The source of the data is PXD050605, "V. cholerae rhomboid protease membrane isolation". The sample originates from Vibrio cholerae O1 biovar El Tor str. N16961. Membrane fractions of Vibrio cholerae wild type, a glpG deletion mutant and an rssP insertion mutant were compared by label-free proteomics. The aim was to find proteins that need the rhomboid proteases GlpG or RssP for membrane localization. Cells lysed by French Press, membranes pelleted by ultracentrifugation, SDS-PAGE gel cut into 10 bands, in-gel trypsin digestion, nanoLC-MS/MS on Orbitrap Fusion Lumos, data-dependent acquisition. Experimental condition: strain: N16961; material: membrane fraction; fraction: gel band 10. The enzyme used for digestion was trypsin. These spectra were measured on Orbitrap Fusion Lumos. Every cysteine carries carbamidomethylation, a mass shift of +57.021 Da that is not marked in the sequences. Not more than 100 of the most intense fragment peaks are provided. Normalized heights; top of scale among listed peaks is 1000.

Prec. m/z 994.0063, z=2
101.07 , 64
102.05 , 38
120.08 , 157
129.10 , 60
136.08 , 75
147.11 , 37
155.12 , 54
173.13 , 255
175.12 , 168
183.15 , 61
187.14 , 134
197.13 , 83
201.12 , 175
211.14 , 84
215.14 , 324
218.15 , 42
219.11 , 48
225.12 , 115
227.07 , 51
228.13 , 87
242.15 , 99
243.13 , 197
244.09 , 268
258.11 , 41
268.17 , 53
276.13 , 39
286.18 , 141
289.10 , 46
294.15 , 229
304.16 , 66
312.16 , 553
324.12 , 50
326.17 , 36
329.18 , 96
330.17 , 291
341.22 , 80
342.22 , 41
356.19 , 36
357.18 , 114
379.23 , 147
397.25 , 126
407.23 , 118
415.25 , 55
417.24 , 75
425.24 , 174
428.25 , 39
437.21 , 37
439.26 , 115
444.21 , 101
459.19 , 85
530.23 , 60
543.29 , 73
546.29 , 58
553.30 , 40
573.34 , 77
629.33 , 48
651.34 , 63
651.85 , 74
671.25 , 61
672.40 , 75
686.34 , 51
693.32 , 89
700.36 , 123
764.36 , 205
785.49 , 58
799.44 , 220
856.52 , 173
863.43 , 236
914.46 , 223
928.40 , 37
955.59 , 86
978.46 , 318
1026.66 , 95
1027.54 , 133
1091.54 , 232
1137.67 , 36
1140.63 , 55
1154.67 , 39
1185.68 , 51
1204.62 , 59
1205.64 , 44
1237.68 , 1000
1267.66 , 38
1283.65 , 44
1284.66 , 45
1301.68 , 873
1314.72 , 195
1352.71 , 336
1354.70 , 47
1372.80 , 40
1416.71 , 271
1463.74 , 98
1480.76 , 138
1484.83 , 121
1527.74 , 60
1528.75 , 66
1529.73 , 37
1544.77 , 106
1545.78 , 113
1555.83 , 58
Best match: ELSIQDPLLDVAM[Oxidation]ELER
Confidence: 99%
PTMs: oxidation on M13
Chemical formula: C85H143N21O31S
Monoisotopic mass: 1985.9980 Da
Error: +0.0 ppm
Intensity explained: 62%
Taxon: Vibrio cholerae
Order taken from the database: E1-L2
Fragment annotation:
  1237.68 y11-CH4SO
  1301.68 y11
  312.16 b3-H2O
  1352.71 y12-CH4SO
  215.14 a2
  978.46 y8
  330.17 b3
  1416.71 y12
  863.43 y7
  1091.54 y9
  914.46 y8-CH4SO
  799.44 y7-CH4SO
  764.36 y6
  243.13 b2
  425.24 b4-H2O
  175.12 y1
  1480.76 y13-CH4SO
  1027.54 y9-CH4SO
  225.12 b2-H2O
  439.26 DPLL internal
  357.18 IQD internal
  1545.78 y13 isotope
  1544.77 y13
  444.21 SIQD internal
  329.18 SIQ internal
  693.32 y5
  417.24 y3
  651.85 y11 2+ isotope
  304.16 y2
  1528.75 y13-NH3 isotope
  101.07 immonium Q
  651.34 y11 2+
  1527.74 y13-NH3
  1204.62 y10
  546.29 y4
  1140.63 y10-CH4SO
  686.34 b6
  629.33 y5-CH4SO
  1284.66 y11-NH3
  1205.64 b11-H2O
  1283.65 y11-H2O
  553.30 b5-H2O
  102.05 a1
  326.17 DPL internal